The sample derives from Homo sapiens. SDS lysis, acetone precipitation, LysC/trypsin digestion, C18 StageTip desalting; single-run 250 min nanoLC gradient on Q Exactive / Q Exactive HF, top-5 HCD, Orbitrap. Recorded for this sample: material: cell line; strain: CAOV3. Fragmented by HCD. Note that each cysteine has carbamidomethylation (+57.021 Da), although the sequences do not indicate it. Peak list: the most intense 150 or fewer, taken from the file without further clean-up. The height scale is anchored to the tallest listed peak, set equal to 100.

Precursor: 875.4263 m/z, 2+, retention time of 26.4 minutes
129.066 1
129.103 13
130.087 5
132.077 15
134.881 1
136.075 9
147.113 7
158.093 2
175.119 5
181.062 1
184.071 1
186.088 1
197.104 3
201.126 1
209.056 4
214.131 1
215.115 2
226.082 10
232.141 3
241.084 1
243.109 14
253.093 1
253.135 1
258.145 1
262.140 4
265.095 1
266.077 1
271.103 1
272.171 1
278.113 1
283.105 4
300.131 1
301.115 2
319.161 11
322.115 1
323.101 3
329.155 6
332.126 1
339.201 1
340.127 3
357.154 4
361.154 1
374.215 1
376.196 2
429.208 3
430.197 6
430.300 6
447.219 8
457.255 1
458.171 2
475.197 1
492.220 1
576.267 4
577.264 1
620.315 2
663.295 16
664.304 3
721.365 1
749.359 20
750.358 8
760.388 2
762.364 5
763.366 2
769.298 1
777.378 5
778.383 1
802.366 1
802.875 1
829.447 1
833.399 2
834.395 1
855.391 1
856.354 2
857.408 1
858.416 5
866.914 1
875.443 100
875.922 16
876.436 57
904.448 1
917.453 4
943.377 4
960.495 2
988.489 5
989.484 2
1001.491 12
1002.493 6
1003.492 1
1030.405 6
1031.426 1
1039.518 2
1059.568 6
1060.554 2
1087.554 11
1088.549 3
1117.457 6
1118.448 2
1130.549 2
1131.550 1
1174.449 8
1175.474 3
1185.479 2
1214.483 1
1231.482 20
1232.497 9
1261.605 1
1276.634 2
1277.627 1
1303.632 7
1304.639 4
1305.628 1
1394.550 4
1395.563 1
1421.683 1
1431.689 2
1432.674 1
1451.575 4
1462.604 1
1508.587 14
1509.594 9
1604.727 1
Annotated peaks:
m/z 129.10: y1-H2O
m/z 130.09: y1-NH3
m/z 136.08: Imm-Y
m/z 147.11: y1
m/z 158.09: internal QG-CO
m/z 186.09: internal QG
m/z 197.10: b2-NH3
m/z 214.13: b2
m/z 258.15: internal AVS
m/z 262.14: y2
m/z 301.12: internal QGD
m/z 319.16: y3
m/z 329.16: b3
m/z 339.20: internal PAAV
m/z 429.21: y4-H2O
m/z 430.20: y4-NH3
m/z 447.22: y4
m/z 457.26: b4
m/z 576.27: y5
m/z 620.32: b5
m/z 663.30: y6
m/z 664.30: y6 iso1
m/z 721.37: a6
m/z 749.36: b6
m/z 750.36: b6 iso1
m/z 762.36: y7
m/z 763.37: y7 iso1
m/z 802.37: b15²⁺
m/z 802.88: b15²⁺ iso1
m/z 833.40: y8
m/z 834.40: y8 iso1
m/z 866.91: parent-NH3²⁺
m/z 904.45: y9
m/z 917.45: b8
m/z 960.50: a9
m/z 988.49: b9
m/z 1001.49: y10
m/z 1002.49: y10 iso1
m/z 1003.49: y10 iso2
m/z 1087.55: b10
m/z 1088.55: b10 iso1
m/z 1130.55: y11
m/z 1131.55: y11 iso1
m/z 1303.63: b12
m/z 1304.64: b12 iso1
m/z 1421.68: y13
m/z 1431.69: b13
Ranked matches:
1) GRDKYEPAAVSEQGDK 99%
Intensity explained: 35% | Bonds covered: 14 of 15 | Species: Homo sapiens | Precursor neutral mass: 1748.838 Da | Order not fixed by the main ion series: G1-R2